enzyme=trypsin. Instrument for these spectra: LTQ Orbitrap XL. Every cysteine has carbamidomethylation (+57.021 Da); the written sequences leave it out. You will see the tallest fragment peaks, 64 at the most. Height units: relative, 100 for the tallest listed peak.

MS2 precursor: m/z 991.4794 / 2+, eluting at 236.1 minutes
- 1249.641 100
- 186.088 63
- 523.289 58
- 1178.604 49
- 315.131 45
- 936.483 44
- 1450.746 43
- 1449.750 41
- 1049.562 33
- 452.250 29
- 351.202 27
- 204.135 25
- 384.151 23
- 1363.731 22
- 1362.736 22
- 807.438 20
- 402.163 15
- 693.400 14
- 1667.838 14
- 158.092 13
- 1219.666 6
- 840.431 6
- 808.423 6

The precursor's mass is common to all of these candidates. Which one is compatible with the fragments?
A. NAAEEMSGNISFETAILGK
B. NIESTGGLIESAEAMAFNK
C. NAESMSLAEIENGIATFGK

C fits best.

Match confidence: 99%
Matched peaks:
- 158.092: a2
- 186.088: b2
- 204.135: y2
- 315.131: b3
- 351.202: y3
- 384.151: b4-H2O
- 402.163: b4
- 452.250: y4
- 523.289: y5
- 693.400: y7
- 807.438: y8
- 936.483: y9
- 1049.562: y10
- 1178.604: y11
- 1249.641: y12
- 1362.736: y13
- 1363.731: y13 iso1
- 1449.750: y14
- 1450.746: y14 iso1
- 1667.838: y16